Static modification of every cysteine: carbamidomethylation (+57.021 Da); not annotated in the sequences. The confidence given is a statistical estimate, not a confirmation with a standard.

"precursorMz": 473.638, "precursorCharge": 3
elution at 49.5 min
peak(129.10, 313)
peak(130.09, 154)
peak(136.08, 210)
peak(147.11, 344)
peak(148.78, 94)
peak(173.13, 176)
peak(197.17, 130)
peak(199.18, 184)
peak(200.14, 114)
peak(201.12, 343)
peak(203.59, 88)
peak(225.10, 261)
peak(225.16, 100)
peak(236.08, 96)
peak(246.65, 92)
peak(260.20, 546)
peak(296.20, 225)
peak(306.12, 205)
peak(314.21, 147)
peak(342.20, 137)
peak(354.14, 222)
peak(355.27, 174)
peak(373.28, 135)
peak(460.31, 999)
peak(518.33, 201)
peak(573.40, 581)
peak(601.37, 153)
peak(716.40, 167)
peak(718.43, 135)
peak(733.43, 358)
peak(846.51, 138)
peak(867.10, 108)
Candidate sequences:
  KIIYTNLISLLK	almost certain
Mods: none; Calculated monoisotopic mass: 1417.8908 Da; Share of listed intensity explained: 75%; Cleavages seen: 8 of 11; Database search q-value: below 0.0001; Stretches of unproven order: K1-I3, T5-N6
Explained peaks: y4 460.31; y5 573.40; y2 260.20; b6 733.43; y1 147.11; internal IS 201.12; y1-H2O 129.10; internal LIS-H2O 296.20; Imm-Y 136.08; b4 518.33; internal IS-CO 173.13; b3 355.27; b6-NH3 716.40; y1-NH3 130.09; b5-H2O 601.37; internal LIS 314.21; b7 846.51; y3 373.28; b2-NH3 225.16

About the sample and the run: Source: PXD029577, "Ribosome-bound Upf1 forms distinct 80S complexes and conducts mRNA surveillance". Source organism: Saccharomyces cerevisiae. The sample: method: Orbitrap Fusion Lumos, C-terminal FLAG tag dataset. Proteins were digested with trypsin.